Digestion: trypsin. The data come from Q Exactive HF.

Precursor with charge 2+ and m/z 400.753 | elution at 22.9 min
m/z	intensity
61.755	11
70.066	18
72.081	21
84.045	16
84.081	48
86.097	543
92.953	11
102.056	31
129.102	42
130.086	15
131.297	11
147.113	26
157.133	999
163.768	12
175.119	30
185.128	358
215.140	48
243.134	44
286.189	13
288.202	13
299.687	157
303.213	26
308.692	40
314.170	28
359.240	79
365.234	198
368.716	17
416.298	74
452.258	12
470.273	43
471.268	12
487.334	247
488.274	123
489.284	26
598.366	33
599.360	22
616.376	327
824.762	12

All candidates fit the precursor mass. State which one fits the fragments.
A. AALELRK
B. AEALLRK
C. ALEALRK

Answer: C
Matched b and y ions per candidate: 4 for A, 4 for B and 9 for C.

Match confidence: very high
Marked peaks:
84.045,immonium E-H2O
84.081,immonium K-NH3
86.097,immonium L/I
102.056,immonium E
129.102,y1-H2O
130.086,y1-NH3
147.113,y1
157.133,a2
185.128,b2
215.140,internal LE-CO
243.134,internal LE
286.189,y2-NH3
299.687,y5-H2O++
303.213,y2
308.692,y5++
314.170,b3
365.234,y6++
416.298,y3
470.273,internal EALR
487.334,y4
598.366,y5-H2O
616.376,y5